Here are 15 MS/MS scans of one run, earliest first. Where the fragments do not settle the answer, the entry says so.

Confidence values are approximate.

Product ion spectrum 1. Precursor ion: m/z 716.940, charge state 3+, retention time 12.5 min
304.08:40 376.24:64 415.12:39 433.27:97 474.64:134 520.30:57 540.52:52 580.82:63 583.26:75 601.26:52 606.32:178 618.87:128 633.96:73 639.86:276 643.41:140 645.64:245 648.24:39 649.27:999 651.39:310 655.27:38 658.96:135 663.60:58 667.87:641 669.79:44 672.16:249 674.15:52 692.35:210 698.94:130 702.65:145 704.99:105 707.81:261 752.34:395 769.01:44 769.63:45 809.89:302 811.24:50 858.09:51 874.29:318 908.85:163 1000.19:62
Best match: (+229.16)-EDAEHHPDEDVDES(+79.97)ES, 55% or (+229.16)-EDAEHHPDEDVDESES(+79.97), 45%
Protein match: Crooked neck-like protein 1 (CRNKL1, Q9BZJ0)
Matched peaks, assuming the first:
304.08 40 y3-H3PO4
376.24 64 unknown
415.12 39 unknown
433.27 97 y4-H3PO4
474.64 134 b6^2
520.30 57 unknown
540.52 52 unknown
580.82 63 b8^2
583.26 75 unknown
601.26 52 unknown
606.32 178 unknown
618.87 128 unknown
633.96 73 unknown
639.86 276 unknown
643.41 140 unknown
645.64 245 b9^2
648.24 39 unknown
649.27 999 b15-H3PO4^3
651.39 310 unknown
655.27 38 unknown
658.96 135 unknown
663.60 58 unknown
667.87 641 unknown
669.79 44 y11^2
672.16 249 unknown
674.15 52 b4
692.35 210 unknown
698.94 130 unknown
702.65 145 b10^2
704.99 105 unknown
707.81 261 unknown
752.34 395 b11^2
769.01 44 unknown
769.63 45 unknown
809.89 302 b12^2
811.24 50 b5
858.09 51 unknown
874.29 318 b13^2
908.85 163 b14-H3PO4^2
1000.19 62 unknown

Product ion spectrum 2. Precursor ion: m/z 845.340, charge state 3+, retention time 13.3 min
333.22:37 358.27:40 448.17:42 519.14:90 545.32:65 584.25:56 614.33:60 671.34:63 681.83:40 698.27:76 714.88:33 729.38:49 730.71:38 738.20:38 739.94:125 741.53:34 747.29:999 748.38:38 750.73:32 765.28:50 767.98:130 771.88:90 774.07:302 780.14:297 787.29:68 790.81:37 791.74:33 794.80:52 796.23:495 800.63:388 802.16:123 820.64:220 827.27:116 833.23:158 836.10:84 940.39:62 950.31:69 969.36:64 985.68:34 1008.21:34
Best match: (+229.16)-QPESS(+79.97)PGGGSGGGGGSS(+79.97)PGEADTGR, 55% or (+229.16)-QPESSPGGGSGGGGGS(+79.97)S(+79.97)PGEADTGR, 20% or (+229.16)-QPESSPGGGS(+79.97)GGGGGSS(+79.97)PGEADTGR, 5% or (+229.16)-QPESS(+79.97)PGGGS(+79.97)GGGGGSSPGEADTGR, 5%
Protein match: Homeobox protein engrailed-2 (EN2, P19622)
Matched peaks, assuming the first:
333.22 37 y3
358.27 40 b1
448.17 42 y4
519.14 90 y5
545.32 65 unknown
584.25 56 b3
614.33 60 y13^2
671.34 63 unknown
681.83 40 unknown
698.27 76 unknown
714.88 33 y16^2
729.38 49 unknown
730.71 38 b15-H2O^2
738.20 38 unknown
739.94 125 b15^2
741.53 34 unknown
747.29 999 unknown
748.38 38 unknown
750.73 32 unknown
765.28 50 unknown
767.98 130 unknown
771.88 90 y18^2
774.07 302 b16-H2O^2
780.14 297 unknown
787.29 68 unknown
790.81 37 unknown
791.74 33 unknown
794.80 52 unknown
796.23 495 unknown
800.63 388 y19^2
802.16 123 y8
820.64 220 unknown
827.27 116 unknown
833.23 158 unknown
836.10 84 unknown
940.39 62 unknown
950.31 69 unknown
969.36 64 y9
985.68 34 unknown
1008.21 34 unknown

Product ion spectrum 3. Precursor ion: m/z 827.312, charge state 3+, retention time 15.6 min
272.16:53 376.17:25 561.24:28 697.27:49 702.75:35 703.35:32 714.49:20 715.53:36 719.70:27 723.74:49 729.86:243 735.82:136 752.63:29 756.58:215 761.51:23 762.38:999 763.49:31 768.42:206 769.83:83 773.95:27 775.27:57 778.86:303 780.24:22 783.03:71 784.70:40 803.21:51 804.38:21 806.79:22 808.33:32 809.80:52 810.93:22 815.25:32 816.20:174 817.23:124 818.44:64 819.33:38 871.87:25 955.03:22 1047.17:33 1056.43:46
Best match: (+229.16)-EQEAEPEEQEEDS(+79.97)S(+79.97)SDPR, 35% or (+229.16)-EQEAEPEEQEEDS(+79.97)SS(+79.97)DPR, 30% or (+229.16)-EQEAEPEEQEEDSS(+79.97)S(+79.97)DPR, 25%
Protein match: Microfibrillar-associated protein 1 (MFAP1, P55081)
Matched peaks, assuming the first:
272.16 53 unknown
376.17 25 unknown
561.24 28 unknown
697.27 49 unknown
702.75 35 unknown
703.35 32 unknown
714.49 20 unknown
715.53 36 unknown
719.70 27 y11^2
723.74 49 unknown
729.86 243 unknown
735.82 136 unknown
752.63 29 unknown
756.58 215 unknown
761.51 23 unknown
762.38 999 unknown
763.49 31 unknown
768.42 206 unknown
769.83 83 unknown
773.95 27 unknown
775.27 57 unknown
778.86 303 b11^2
780.24 22 unknown
783.03 71 unknown
784.70 40 unknown
803.21 51 unknown
804.38 21 unknown
806.79 22 unknown
808.33 32 y6
809.80 52 unknown
810.93 22 unknown
815.25 32 unknown
816.20 174 b5
817.23 124 unknown
818.44 64 unknown
819.33 38 unknown
871.87 25 unknown
955.03 22 b14-H3PO4^2
1047.17 33 unknown
1056.43 46 unknown

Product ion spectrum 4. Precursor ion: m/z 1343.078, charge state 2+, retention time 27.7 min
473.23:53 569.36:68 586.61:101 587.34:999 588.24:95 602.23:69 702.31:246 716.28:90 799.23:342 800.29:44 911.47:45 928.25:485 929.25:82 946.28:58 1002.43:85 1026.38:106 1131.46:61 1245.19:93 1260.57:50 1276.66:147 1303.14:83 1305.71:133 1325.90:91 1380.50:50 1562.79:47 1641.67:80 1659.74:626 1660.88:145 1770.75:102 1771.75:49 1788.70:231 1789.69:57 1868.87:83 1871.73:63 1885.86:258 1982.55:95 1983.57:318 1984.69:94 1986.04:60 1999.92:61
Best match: (+229.16)-NEENT(+79.97)EPGAESSENADDPNK(+229.16), 99%
Monoisotopic mass: 2684.1492 Da
Protein match: Matrin-3 (MATR3, P43243)
Residues whose order the peaks leave open: N1-E3, G8-E10, N14-A15, P18-K20
Matched peaks:
473.23 53 unknown
569.36 68 y3-H2O
586.61 101 unknown
587.34 999 y3
588.24 95 y3 13C
602.23 69 b3
702.31 246 y4
716.28 90 b4
799.23 342 b5-H3PO4
800.29 44 unknown
911.47 45 unknown
928.25 485 b6-H3PO4
929.25 82 b6-H3PO4 13C
946.28 58 unknown
1002.43 85 y7
1026.38 106 b6
1131.46 61 y8
1245.19 93 unknown
1260.57 50 unknown
1276.66 147 unknown
1303.14 83 unknown
1305.71 133 y10
1325.90 91 unknown
1380.50 50 b10
1562.79 47 y13
1641.67 80 y14-H2O
1659.74 626 y14
1660.88 145 y14 13C
1770.75 102 b15-H3PO4
1771.75 49 unknown
1788.70 231 y15
1789.69 57 y15 13C
1868.87 83 b15
1871.73 63 y16-H3PO4
1885.86 258 b16-H3PO4
1982.55 95 unknown
1983.57 318 b16
1984.69 94 b16 13C
1986.04 60 y17-H3PO4
1999.92 61 unknown

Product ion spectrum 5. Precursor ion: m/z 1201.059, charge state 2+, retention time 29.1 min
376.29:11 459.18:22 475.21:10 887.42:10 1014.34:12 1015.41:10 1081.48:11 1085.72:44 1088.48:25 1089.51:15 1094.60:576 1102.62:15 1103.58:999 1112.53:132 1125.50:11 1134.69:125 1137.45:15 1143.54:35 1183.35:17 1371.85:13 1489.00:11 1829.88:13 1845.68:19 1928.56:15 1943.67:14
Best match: (+229.16)-NDK(+229.16)S(+79.97)EEEQSS(+79.97)SSVK(+229.16), 20% or (+229.16)-NDK(+229.16)S(+79.97)EEEQSSS(+79.97)SVK(+229.16), 15% or (+229.16)-NDK(+229.16)S(+79.97)EEEQSSSS(+79.97)VK(+229.16), 15% or (+229.16)-NDK(+229.16)S(+79.97)EEEQS(+79.97)SSSVK(+229.16), 15%
Matched peaks, assuming the first:
376.29 11 y1
459.18 22 b2
475.21 10 unknown
887.42 10 unknown
1014.34 12 unknown
1015.41 10 unknown
1081.48 11 unknown
1085.72 44 unknown
1088.48 25 unknown
1089.51 15 unknown
1094.60 576 b5-H2O
1102.62 15 unknown
1103.58 999 unknown
1112.53 132 b5
1125.50 11 unknown
1134.69 125 unknown
1137.45 15 unknown
1143.54 35 b6-H3PO4
1183.35 17 unknown
1371.85 13 unknown
1489.00 11 unknown
1829.88 13 unknown
1845.68 19 unknown
1928.56 15 unknown
1943.67 14 unknown

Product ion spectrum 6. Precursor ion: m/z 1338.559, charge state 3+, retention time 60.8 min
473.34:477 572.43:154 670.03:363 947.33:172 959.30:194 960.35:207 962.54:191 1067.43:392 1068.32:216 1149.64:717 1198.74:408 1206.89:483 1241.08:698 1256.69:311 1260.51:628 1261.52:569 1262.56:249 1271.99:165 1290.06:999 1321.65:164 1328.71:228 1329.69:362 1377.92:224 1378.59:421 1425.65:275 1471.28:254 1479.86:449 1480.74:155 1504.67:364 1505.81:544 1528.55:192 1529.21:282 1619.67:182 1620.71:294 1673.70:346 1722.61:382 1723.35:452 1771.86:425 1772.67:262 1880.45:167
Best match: (+229.16)-GPPTQELDRDS(+79.97)EEEEEEDDEDGEDEEEVPK(+229.16), 80% or (+229.16)-GPPT(+79.97)QELDRDSEEEEEEDDEDGEDEEEVPK(+229.16), 10%
Protein match: Genetic suppressor element 1 (GSE1, Q14687)
Matched peaks, assuming the first:
473.34 477 y2
572.43 154 y3
670.03 363 b10^2
947.33 172 b14^2
959.30 194 y6
960.35 207 unknown
962.54 191 b15-H3PO4^2
1067.43 392 b8
1068.32 216 b8 13C
1149.64 717 unknown
1198.74 408 unknown
1206.89 483 b19-H3PO4^2
1241.08 698 unknown
1256.69 311 unknown
1260.51 628 y9
1261.52 569 y9 13C
1262.56 249 unknown
1271.99 165 unknown
1290.06 999 unknown
1321.65 164 b10-NH3
1328.71 228 b21-H3PO4^2
1329.69 362 unknown
1377.92 224 b21^2
1378.59 421 unknown
1425.65 275 unknown
1471.28 254 unknown
1479.86 449 unknown
1480.74 155 unknown
1504.67 364 y11
1505.81 544 b11
1528.55 192 b24^2
1529.21 282 unknown
1619.67 182 y12
1620.71 294 unknown
1673.70 346 unknown
1722.61 382 b28-H3PO4^2
1723.35 452 unknown
1771.86 425 unknown
1772.67 262 unknown
1880.45 167 unknown

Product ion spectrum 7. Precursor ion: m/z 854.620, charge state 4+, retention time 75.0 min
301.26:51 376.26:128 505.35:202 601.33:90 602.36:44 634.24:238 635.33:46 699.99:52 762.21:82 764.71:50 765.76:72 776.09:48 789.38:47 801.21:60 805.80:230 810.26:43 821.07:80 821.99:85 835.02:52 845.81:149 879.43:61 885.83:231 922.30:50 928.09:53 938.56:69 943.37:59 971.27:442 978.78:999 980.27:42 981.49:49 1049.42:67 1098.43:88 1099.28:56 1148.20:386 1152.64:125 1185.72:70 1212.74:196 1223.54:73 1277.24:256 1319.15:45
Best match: (+229.16)-TATDS(+79.97)DERIDDEIDT(+79.97)EVEETQEEK(+229.16), 55% or (+229.16)-TAT(+79.97)DSDERIDDEIDT(+79.97)EVEETQEEK(+229.16), 20% or (+229.16)-T(+79.97)ATDSDERIDDEIDT(+79.97)EVEETQEEK(+229.16), 15%
Protein match: Zinc finger CCCH domain-containing protein 8 (ZC3H8, Q8N5P1)
Matched peaks, assuming the first:
301.26 51 unknown
376.26 128 y1
505.35 202 y2
601.33 90 unknown
602.36 44 unknown
634.24 238 y3
635.33 46 y3 13C
699.99 52 unknown
762.21 82 y4
764.71 50 unknown
765.76 72 y10^2
776.09 48 unknown
789.38 47 unknown
801.21 60 unknown
805.80 230 unknown
810.26 43 unknown
821.07 80 unknown
821.99 85 unknown
835.02 52 unknown
845.81 149 unknown
879.43 61 unknown
885.83 231 b13^2
922.30 50 unknown
928.09 53 unknown
938.56 69 unknown
943.37 59 b14^2
971.27 442 unknown
978.78 999 unknown
980.27 42 unknown
981.49 49 unknown
1049.42 67 b16-H3PO4^2
1098.43 88 b16^2
1099.28 56 unknown
1148.20 386 b17^2
1152.64 125 unknown
1185.72 70 unknown
1212.74 196 b18^2
1223.54 73 unknown
1277.24 256 b19^2
1319.15 45 unknown

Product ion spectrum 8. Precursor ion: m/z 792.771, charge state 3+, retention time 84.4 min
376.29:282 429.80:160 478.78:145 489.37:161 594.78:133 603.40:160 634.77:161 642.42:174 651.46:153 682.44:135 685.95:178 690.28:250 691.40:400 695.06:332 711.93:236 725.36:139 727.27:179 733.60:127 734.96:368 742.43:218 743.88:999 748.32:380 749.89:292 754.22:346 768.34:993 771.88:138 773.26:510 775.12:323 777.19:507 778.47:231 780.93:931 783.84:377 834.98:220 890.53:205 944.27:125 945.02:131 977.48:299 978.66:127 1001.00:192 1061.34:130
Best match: (+229.16)-SK(+229.16)S(+79.97)DATASISLSSNLK(+229.16), 60% or (+229.16)-S(+79.97)K(+229.16)SDATASISLSSNLK(+229.16), 15% or (+229.16)-SK(+229.16)SDATAS(+79.97)ISLSSNLK(+229.16), 15%
Protein match: Phosphatidylinositol 4-kinase beta (PI4KB, Q9UBF8)
Matched peaks, assuming the first:
376.29 282 y1
429.80 160 b4-H3PO4^2
478.78 145 b4^2
489.37 161 y2
594.78 133 b8-H3PO4^2
603.40 160 y3
634.77 161 b8-H2O^2
642.42 174 unknown
651.46 153 b9-H3PO4^2
682.44 135 unknown
685.95 178 unknown
690.28 250 y4
691.40 400 b9-H2O^2
695.06 332 b10-H3PO4^2
711.93 236 unknown
725.36 139 unknown
727.27 179 unknown
733.60 127 unknown
734.96 368 b10-H2O^2
742.43 218 unknown
743.88 999 b10^2
748.32 380 unknown
749.89 292 unknown
754.22 346 unknown
768.34 993 y13^2
771.88 138 unknown
773.26 510 unknown
775.12 323 unknown
777.19 507 y5
778.47 231 unknown
780.93 931 unknown
783.84 377 unknown
834.98 220 b12-H2O^2
890.53 205 y6
944.27 125 b14^2
945.02 131 unknown
977.48 299 y7
978.66 127 y7 13C
1001.00 192 b15^2
1061.34 130 unknown

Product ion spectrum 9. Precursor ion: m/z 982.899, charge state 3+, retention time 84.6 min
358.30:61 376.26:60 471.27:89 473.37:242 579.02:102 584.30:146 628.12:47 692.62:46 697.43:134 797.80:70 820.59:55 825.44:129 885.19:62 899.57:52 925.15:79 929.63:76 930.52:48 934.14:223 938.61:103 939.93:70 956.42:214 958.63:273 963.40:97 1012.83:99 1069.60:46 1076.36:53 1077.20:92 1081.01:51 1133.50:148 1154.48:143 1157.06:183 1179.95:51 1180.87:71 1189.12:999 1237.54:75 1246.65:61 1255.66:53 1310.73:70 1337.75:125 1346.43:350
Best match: (+229.16)-QLLLQQQQQQQVSGLK(+229.16)S(+79.97)PK(+229.16), 85% or (+229.16)-QLLLQQQQQQQVS(+79.97)GLK(+229.16)SPK(+229.16), 10%
Monoisotopic mass: 2945.6672 Da
Protein match: Forkhead box protein P1 (FOXP1, Q9H334)
Residues whose order the peaks leave open: Q1-L2, Q10-K16
Matched peaks, assuming the first:
358.30 61 unknown
376.26 60 y1
471.27 89 b2
473.37 242 y2
579.02 102 y7-H3PO4^2
584.30 146 b3 or y6^2
628.12 47 unknown
692.62 46 y9-H3PO4^2
697.43 134 b4
797.80 70 unknown
820.59 55 y11-H3PO4^2
825.44 129 b5
885.19 62 unknown
899.57 52 y4-H3PO4
925.15 79 unknown
929.63 76 unknown
930.52 48 unknown
934.14 223 unknown
938.61 103 unknown
939.93 70 unknown
956.42 214 unknown
958.63 273 unknown
963.40 97 unknown
1012.83 99 unknown
1069.60 46 y6-H3PO4
1076.36 53 unknown
1077.20 92 unknown
1081.01 51 unknown
1133.50 148 unknown
1154.48 143 b16^2
1157.06 183 unknown
1179.95 51 unknown
1180.87 71 unknown
1189.12 999 b17-H3PO4^2
1237.54 75 unknown
1246.65 61 unknown
1255.66 53 y8-H3PO4
1310.73 70 unknown
1337.75 125 b9
1346.43 350 unknown

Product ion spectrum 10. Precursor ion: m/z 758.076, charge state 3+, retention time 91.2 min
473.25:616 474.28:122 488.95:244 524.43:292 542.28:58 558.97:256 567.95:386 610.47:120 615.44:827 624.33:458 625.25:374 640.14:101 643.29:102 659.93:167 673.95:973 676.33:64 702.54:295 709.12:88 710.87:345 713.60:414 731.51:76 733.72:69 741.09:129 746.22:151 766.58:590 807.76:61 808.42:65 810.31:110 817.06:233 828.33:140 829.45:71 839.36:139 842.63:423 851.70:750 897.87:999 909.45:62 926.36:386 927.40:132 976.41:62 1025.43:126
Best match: (+229.16)-YGLIYHASLVGQTS(+79.97)PK(+229.16), 99%
Monoisotopic mass: 2271.2070 Da
Protein match: Nucleolar protein 58 (NOP58, Q9Y2X3)
Residues whose order the peaks leave open: Y1-I4, P15-K16
Matched peaks:
473.25 616 y2
474.28 122 y2 13C
488.95 244 b6^2
524.43 292 b7^2
542.28 58 y3-H3PO4
558.97 256 b8-H2O^2
567.95 386 b8^2
610.47 120 unknown
615.44 827 b9-H2O^2
624.33 458 b9^2
625.25 374 unknown
640.14 101 unknown
643.29 102 y4-H3PO4
659.93 167 unknown
673.95 973 b10^2
676.33 64 b4
702.54 295 b11^2
709.12 88 unknown
710.87 345 unknown
713.60 414 unknown
731.51 76 unknown
733.72 69 unknown
741.09 129 unknown
746.22 151 unknown
766.58 590 b12^2
807.76 61 unknown
808.42 65 unknown
810.31 110 unknown
817.06 233 b13^2
828.33 140 y6-H3PO4
829.45 71 y6-H3PO4 13C
839.36 139 b5
842.63 423 unknown
851.70 750 b14-H3PO4^2
897.87 999 unknown
909.45 62 y6-NH3
926.36 386 y6
927.40 132 y6 13C
976.41 62 b6
1025.43 126 y7

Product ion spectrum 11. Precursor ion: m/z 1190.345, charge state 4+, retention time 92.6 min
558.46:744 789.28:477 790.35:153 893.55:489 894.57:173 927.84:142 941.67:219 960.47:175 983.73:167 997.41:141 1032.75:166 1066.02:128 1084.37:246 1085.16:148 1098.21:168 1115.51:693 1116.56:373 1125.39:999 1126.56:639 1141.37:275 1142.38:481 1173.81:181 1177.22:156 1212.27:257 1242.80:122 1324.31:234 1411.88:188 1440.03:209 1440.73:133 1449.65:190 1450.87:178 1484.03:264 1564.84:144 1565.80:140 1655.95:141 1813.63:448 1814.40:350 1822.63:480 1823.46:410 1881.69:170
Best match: (+229.16)-FYSQQNQPNLDTQSGPESLLNSQS(+79.97)PESK(+229.16)PQTPSQTK(+229.16), 70% or (+229.16)-FYSQQNQPNLDTQSGPESLLNS(+79.97)QSPESK(+229.16)PQTPSQTK(+229.16), 5% or (+229.16)-FYSQQNQPNLDTQS(+79.97)GPESLLNSQSPESK(+229.16)PQTPSQTK(+229.16), 5%
Protein match: Zinc finger MYM-type protein 3 (ZMYM3, Q14202)
Matched peaks, assuming the first:
558.46 744 y8^2
789.28 477 y5
790.35 153 y5 13C
893.55 489 y12^2
894.57 173 unknown
927.84 142 y13-H3PO4^2 or y22-H3PO4^3
941.67 219 unknown
960.47 175 y22^3 or b15-H2O^2
983.73 167 unknown
997.41 141 b6
1032.75 166 unknown
1066.02 128 unknown
1084.37 246 y15^2
1085.16 148 unknown
1098.21 168 unknown
1115.51 693 y8
1116.56 373 y8 13C
1125.39 999 b7
1126.56 639 b7 13C
1141.37 275 y16^2 or y27^3
1142.38 481 unknown
1173.81 181 unknown
1177.22 156 unknown
1212.27 257 y29^3
1242.80 122 unknown
1324.31 234 unknown
1411.88 188 unknown
1440.03 209 y22^2
1440.73 133 unknown
1449.65 190 b10
1450.87 178 unknown
1484.03 264 unknown
1564.84 144 b11
1565.80 140 b11 13C
1655.95 141 unknown
1813.63 448 unknown
1814.40 350 unknown
1822.63 480 b28^2
1823.46 410 unknown
1881.69 170 y30^2

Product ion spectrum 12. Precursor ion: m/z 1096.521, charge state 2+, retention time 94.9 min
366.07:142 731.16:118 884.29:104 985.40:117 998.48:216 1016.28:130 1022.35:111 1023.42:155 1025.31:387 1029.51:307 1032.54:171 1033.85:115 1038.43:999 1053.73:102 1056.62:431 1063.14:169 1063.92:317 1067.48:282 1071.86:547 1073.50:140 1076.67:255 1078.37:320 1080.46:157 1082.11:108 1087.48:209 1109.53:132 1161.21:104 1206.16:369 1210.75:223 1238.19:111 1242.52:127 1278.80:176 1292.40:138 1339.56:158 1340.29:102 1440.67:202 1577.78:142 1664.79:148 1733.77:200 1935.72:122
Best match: (+229.16)-MS(+79.97)SHTETSSFLQTLTGR, 55% or (+229.16)-MSS(+79.97)HTETSSFLQTLTGR, 35%
Protein match: Dedicator of cytokinesis protein 7 (DOCK7, Q96N67)
Matched peaks, assuming the first:
366.07 142 unknown
731.16 118 unknown
884.29 104 b6-H3PO4
985.40 117 b7-H3PO4
998.48 216 unknown
1016.28 130 unknown
1022.35 111 unknown
1023.42 155 unknown
1025.31 387 unknown
1029.51 307 unknown
1032.54 171 unknown
1033.85 115 unknown
1038.43 999 unknown
1053.73 102 unknown
1056.62 431 unknown
1063.14 169 unknown
1063.92 317 unknown
1067.48 282 unknown
1071.86 547 unknown
1073.50 140 unknown
1076.67 255 unknown
1078.37 320 unknown
1080.46 157 unknown
1082.11 108 unknown
1087.48 209 parent-H2O^2
1109.53 132 y10
1161.21 104 unknown
1206.16 369 unknown
1210.75 223 y11
1238.19 111 unknown
1242.52 127 unknown
1278.80 176 unknown
1292.40 138 unknown
1339.56 158 y12
1340.29 102 unknown
1440.67 202 y13
1577.78 142 y14
1664.79 148 y15
1733.77 200 y16-H3PO4
1935.72 122 unknown

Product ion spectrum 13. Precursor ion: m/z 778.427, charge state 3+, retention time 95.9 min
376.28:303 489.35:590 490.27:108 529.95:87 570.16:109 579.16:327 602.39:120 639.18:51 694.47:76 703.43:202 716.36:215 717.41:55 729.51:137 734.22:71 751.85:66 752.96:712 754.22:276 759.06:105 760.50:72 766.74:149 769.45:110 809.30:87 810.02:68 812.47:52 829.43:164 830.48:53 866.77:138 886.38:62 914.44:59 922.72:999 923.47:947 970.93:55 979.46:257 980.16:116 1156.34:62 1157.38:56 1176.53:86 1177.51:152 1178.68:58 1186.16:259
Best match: (+229.16)-SPSS(+79.97)PQQQQQVLNILK(+229.16), 50% or (+229.16)-S(+79.97)PSSPQQQQQVLNILK(+229.16), 25% or (+229.16)-SPS(+79.97)SPQQQQQVLNILK(+229.16), 15%
Protein match: CREB-binding protein (CREBBP, Q92793)
Matched peaks, assuming the first:
376.28 303 y1
489.35 590 y2
490.27 108 y2 13C
529.95 87 unknown
570.16 109 unknown
579.16 327 unknown
602.39 120 y3
639.18 51 b9^2
694.47 76 b10-H2O^2
703.43 202 b10^2
716.36 215 y4
717.41 55 y4 13C
729.51 137 unknown
734.22 71 unknown
751.85 66 unknown
752.96 712 b11^2
754.22 276 unknown
759.06 105 unknown
760.50 72 b12-H3PO4^2
766.74 149 unknown
769.45 110 unknown
809.30 87 b12^2
810.02 68 unknown
812.47 52 y5-NH3
829.43 164 y5
830.48 53 y5 13C
866.77 138 b13^2
886.38 62 unknown
914.44 59 unknown
922.72 999 b14^2
923.47 947 unknown
970.93 55 unknown
979.46 257 b15^2
980.16 116 unknown
1156.34 62 unknown
1157.38 56 unknown
1176.53 86 unknown
1177.51 152 unknown
1178.68 58 unknown
1186.16 259 unknown

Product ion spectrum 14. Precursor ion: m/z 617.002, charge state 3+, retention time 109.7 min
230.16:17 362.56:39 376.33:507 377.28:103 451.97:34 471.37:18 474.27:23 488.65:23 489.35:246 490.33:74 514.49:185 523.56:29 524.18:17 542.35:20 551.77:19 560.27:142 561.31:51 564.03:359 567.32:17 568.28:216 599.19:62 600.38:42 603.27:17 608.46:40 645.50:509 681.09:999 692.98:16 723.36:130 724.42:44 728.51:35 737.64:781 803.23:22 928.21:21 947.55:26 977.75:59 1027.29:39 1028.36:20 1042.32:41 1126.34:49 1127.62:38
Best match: (+229.16)-TVT(+79.97)AMDVVYALK(+229.16), 65% or (+229.16)-T(+79.97)VTAMDVVYALK(+229.16), 30%
Protein match: Histone H4 (H4C1, P62805)
Matched peaks, assuming the first:
230.16 17 unknown
362.56 39 unknown
376.33 507 y1
377.28 103 y1 13C
451.97 34 unknown
471.37 18 unknown
474.27 23 unknown
488.65 23 unknown
489.35 246 y2
490.33 74 y2 13C
514.49 185 b7^2 or b8-H3PO4^2
523.56 29 unknown
524.18 17 unknown
542.35 20 unknown
551.77 19 unknown
560.27 142 y3
561.31 51 y3 13C
564.03 359 b8^2
567.32 17 unknown
568.28 216 unknown
599.19 62 unknown
600.38 42 unknown
603.27 17 unknown
608.46 40 unknown
645.50 509 b9^2
681.09 999 b10^2
692.98 16 unknown
723.36 130 y4
724.42 44 y4 13C
728.51 35 b11-H2O^2
737.64 781 b11^2
803.23 22 unknown
928.21 21 b6
947.55 26 unknown
977.75 59 unknown
1027.29 39 b7
1028.36 20 unknown
1042.32 41 unknown
1126.34 49 b8
1127.62 38 unknown

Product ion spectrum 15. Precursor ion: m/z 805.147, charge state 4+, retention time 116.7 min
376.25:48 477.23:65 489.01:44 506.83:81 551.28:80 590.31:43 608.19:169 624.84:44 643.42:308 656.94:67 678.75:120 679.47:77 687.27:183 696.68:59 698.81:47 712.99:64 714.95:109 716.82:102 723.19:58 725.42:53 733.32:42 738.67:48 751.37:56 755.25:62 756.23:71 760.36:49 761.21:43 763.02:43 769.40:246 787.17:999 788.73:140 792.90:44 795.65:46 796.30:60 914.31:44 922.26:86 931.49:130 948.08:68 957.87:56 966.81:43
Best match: (+229.16)-AAAAAAAATMALAAPSS(+79.97)PTPES(+79.97)PTMLTK(+229.16), 35% or (+229.16)-AAAAAAAATMALAAPSSPT(+79.97)PES(+79.97)PTMLTK(+229.16), 20% or (+229.16)-AAAAAAAATMALAAPSSPTPES(+79.97)PT(+79.97)MLTK(+229.16), 10% or (+229.16)-AAAAAAAATMALAAPSS(+79.97)PT(+79.97)PESPTMLTK(+229.16), 5%
Matched peaks, assuming the first:
376.25 48 y1
477.23 65 y2
489.01 44 unknown
506.83 81 unknown
551.28 80 unknown
590.31 43 y3
608.19 169 unknown
624.84 44 unknown
643.42 308 b13^2
656.94 67 unknown
678.75 120 b14^2
679.47 77 unknown
687.27 183 unknown
696.68 59 unknown
698.81 47 unknown
712.99 64 unknown
714.95 109 unknown
716.82 102 unknown
723.19 58 unknown
725.42 53 unknown
733.32 42 unknown
738.67 48 unknown
751.37 56 unknown
755.25 62 unknown
756.23 71 unknown
760.36 49 unknown
761.21 43 unknown
763.02 43 unknown
769.40 246 unknown
787.17 999 unknown
788.73 140 unknown
792.90 44 unknown
795.65 46 unknown
796.30 60 unknown
914.31 44 unknown
922.26 86 unknown
931.49 130 y14^2
948.08 68 unknown
957.87 56 unknown
966.81 43 unknown

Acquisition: Sample from Homo sapiens. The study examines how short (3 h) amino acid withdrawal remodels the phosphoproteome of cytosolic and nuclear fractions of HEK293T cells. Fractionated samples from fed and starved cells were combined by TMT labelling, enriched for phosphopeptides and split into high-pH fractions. Nuclear/cytosolic fractionation; LysC/trypsin digestion, TMT labelling and pooling, Fe-NTA phosphopeptide enrichment, high-pH reversed-phase fractionation (6 fractions); nanoLC on Accucore150 C18, Orbitrap Fusion Lumos, SPS-MS3 TMT. Experimental condition: strain: HEK293T; material: cells; extract: phosphopeptide enrichment (Fe-NTA); fraction: 1. The enzyme used for digestion was trypsin. Measured on Orbitrap Fusion Lumos (CID). Fragments were measured at unit resolution, so match them within 0.5 m/z.